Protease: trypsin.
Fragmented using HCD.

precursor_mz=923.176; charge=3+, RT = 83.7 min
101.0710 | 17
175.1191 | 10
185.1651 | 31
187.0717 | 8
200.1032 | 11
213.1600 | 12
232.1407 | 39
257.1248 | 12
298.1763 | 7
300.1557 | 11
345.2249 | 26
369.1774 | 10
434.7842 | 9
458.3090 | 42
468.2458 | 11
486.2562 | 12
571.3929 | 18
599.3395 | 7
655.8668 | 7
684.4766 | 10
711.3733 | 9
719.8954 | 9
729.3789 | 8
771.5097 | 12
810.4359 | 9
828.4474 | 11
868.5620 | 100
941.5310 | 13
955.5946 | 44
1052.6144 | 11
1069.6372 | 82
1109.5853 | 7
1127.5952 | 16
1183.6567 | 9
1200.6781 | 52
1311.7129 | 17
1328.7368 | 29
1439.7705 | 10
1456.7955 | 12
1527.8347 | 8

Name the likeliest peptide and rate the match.
VIDGTLTQLGELAQQMNSPSLIIIGR, probability 99%

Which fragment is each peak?
y1: 175.1191
y2: 232.1407
y3: 345.2249
y4: 458.3090
y5: 571.3929
y6: 684.4766
y7: 771.5097
y8: 868.5620
y8(2+): 434.7842
y9: 955.5946
y10: 1069.6372
y11: 1200.6781
y12: 1328.7368
y13: 1456.7955
y14: 1527.8347
b2: 213.1600
b5: 486.2562
b6: 599.3395
b8: 828.4474
b9: 941.5310
b11: 1127.5952
b13: 1311.7129
b14: 1439.7705
y10-17: 1052.6144
y11-17: 1183.6567
y12-18(2+): 655.8668
y13-18(2+): 719.8954
b5-18: 468.2458
b8-18: 810.4359
b11-18: 1109.5853
a2: 185.1651
int(GE): 187.0717
int(AQ): 200.1032
int(QQ): 257.1248
int(PSL): 298.1763
int(LGE): 300.1557
imm. Q: 101.0710

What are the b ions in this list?
b2, b5, b6, b8, b9, b11, b13 and b14.

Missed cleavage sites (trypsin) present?
Count: 0.

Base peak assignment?
mz=868.5620; ion=y8; description=the last 8 residues (PSLIIIGR), charge 1+